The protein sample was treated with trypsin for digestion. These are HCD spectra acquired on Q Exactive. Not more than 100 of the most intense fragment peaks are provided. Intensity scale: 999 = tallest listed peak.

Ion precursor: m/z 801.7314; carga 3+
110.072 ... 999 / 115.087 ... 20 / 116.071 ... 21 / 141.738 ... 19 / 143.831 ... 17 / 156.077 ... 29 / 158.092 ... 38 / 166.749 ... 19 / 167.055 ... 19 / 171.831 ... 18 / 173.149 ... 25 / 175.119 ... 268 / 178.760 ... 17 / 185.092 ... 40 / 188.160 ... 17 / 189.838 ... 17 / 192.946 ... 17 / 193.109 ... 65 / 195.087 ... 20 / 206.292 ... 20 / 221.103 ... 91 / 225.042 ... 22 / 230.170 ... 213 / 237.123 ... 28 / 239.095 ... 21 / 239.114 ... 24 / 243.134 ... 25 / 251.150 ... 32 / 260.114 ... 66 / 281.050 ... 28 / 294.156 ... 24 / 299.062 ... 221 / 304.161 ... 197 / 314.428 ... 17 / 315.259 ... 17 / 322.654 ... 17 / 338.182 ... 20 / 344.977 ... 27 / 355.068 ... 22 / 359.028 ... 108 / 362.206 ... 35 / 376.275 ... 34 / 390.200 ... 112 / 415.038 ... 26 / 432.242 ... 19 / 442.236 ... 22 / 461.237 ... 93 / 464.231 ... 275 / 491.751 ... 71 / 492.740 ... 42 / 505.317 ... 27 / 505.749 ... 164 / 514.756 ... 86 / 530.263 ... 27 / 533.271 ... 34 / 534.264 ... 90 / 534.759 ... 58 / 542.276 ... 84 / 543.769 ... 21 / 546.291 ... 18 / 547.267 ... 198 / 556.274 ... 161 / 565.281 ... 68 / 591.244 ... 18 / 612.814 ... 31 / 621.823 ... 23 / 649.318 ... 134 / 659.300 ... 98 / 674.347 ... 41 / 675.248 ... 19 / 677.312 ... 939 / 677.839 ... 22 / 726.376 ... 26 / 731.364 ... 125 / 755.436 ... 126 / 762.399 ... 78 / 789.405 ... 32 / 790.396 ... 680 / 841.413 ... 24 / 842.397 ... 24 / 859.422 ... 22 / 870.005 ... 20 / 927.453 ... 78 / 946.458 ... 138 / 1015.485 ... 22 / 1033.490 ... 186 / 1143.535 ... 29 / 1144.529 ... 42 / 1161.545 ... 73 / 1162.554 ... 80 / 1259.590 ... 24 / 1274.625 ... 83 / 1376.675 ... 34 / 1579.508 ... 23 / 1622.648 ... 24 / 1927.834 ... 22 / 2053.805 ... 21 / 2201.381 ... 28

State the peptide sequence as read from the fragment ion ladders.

The precursor at m/z 801.7314, charge 3+, has a neutral mass of 2402.172 Da.

For the y series, read from the C-terminus and start from water plus a proton (19.018):
y1 175.119: +156.101 = R
y2 304.161: +129.042 = E
y4 546.291: +242.130 = a gap that may be E + L/I (this step gives no order)
y? 674.347: +128.056 = a gap that may be Q, or A + G (this step gives no order)
y? 731.364: +57.017 = G
y? 859.422: +128.058 = Q
y? 946.458: +87.036 = S
y? 1033.490: +87.032 = S
y? 1161.545: +128.055 = Q
y? 1274.625: +113.080 = L/I
End of the y ladder to MH+: 1128.55 = a gap of unknown composition

b ladder from the N-terminus, baseline proton = 1.007:
b1 390.200: +389.193 = C(+57.02) with the terminal +229.16
b2 461.237: +71.037 = A
b4 677.312: +216.075 = a gap that may be D + T, or E + S (this step gives no order)
b5 790.396: +113.084 = L/I
b6 927.453: +137.057 = H

From b 927.453, y 1274.625 and the neutral mass: 202.11 = tentatively T + T

Putting the steps together: (tmt)-C(cam)A[216.075]LH[202.11]LQSSQG[128.056][242.130]ER. This is not a full sequence. Leu and Ile weigh the same, so both are written L.

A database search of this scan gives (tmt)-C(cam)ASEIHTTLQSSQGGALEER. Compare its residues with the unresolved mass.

- SE: calculated 216.075, observed 216.075
- TT: calculated 202.095, observed 202.11
- GA: calculated 128.059, observed 128.056
- LE: calculated 242.127, observed 242.130
Whole peptide: calculated 2402.170 Da, measured 2402.172.

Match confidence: near certain
Annotation: imm. H (110.07), y1-NH3 (158.09), y1 (175.12), int(HT-H2O) (221.10), intact tag (230.17), int(HT) (239.11), int(EI) (243.13), int(IH) (251.15), y2 (304.16), a1 (362.21), b1 (390.20), b2 (461.24), b6²⁺ (464.23), b7-H2O²⁺ (505.75), b7²⁺ (514.76), b3-H2O (530.26), y4 (546.29), b8-H2O²⁺ (556.27), b8²⁺ (565.28), b9-H2O²⁺ (612.81), b9²⁺ (621.82), a4 (649.32), b4-H2O (659.30), y6 (674.35), b4 (677.31), y7 (731.36), a5 (762.40), b5 (790.40), y8-H2O (841.41), y8-NH3 (842.40), y8 (859.42), b6 (927.45), y9 (946.46), y10-H2O (1015.49), y10 (1033.49), y11-H2O (1143.54), y11-NH3 (1144.53), y11 (1161.55), y11 isotope (1162.55), y12 (1274.63)